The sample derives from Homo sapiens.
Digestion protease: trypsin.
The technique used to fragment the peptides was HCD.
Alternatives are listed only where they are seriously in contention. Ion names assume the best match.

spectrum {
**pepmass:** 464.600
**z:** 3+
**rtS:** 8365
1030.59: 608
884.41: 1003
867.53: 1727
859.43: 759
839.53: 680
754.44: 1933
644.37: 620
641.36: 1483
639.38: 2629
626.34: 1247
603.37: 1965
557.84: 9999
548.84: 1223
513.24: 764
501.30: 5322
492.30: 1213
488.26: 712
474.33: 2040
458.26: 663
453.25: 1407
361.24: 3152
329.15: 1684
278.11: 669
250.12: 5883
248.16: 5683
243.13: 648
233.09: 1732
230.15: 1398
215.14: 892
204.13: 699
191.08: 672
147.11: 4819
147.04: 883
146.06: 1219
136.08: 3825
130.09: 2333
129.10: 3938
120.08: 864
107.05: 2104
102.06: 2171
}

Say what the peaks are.
immonium E 102.06
y1-H2O 129.10
y1-NH3 130.09
immonium Y 136.08
y1 147.11
int LT 215.14
y2-H2O 230.15
int LE 243.13
y2 248.16
a2 250.12
b2 278.11
y3 361.24
y4 474.33
y8-H2O(2+) 492.30
y8(2+) 501.30
y9-H2O(2+) 548.84
y9(2+) 557.84
y5 603.37
y10(2+) 639.38

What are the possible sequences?
NYIRLEELLTK (near certain)

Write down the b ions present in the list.
b2.

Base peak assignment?
Ion: y9(2+). m/z: 557.84. Corresponds to the last 9 residues (IRLEELLTK), charge 2+.

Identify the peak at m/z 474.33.
The ion y4 gives the peak at m/z 474.33; it corresponds to the last 4 residues (LLTK), charge 1+.